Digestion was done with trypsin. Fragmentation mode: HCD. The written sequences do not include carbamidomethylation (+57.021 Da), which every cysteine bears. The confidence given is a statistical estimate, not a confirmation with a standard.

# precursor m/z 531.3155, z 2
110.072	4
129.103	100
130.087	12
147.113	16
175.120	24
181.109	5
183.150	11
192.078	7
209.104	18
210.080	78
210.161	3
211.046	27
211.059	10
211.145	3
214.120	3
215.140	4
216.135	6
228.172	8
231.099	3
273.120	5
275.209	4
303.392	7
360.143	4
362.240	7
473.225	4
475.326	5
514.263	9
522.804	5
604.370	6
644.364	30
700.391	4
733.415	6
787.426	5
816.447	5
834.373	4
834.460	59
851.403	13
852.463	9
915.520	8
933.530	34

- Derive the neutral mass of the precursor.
  (m/z − 1.00728) × 2 = 1060.616 Da.

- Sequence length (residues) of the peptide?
  Residue count: 9.

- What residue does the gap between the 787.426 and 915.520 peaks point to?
  The distance between the peaks is 128.094, which fits the residue mass of lysine (K), 128.095.

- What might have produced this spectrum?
  KVTEELSKK (confidence 0.99)

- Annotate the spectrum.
  y1-H2O 129.103
y7 834.460
y8 933.530
y1 147.113
y1-NH3 130.087
b8 915.520
b2 228.172
y3 362.240
y6 733.415
y5 604.370
b7 787.426
p-NH3 2+ 522.804
y7-H2O 816.447
y4 475.326
TEEL internal 473.225
b6 700.391
y2 275.209
TEE internal 360.143
b2-H2O 210.161
b2-NH3 211.145

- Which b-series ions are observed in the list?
  b2, b6, b7 and b8.

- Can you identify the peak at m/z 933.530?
  The ion at m/z 933.530 is y8, corresponding to the last 8 residues (VTEELSKK), charge 1+.

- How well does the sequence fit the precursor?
  m/z calculated: 531.3137. Resulting error: +3.4 ppm.

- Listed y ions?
  y1, y2, y3, y4, y5, y6, y7 and y8.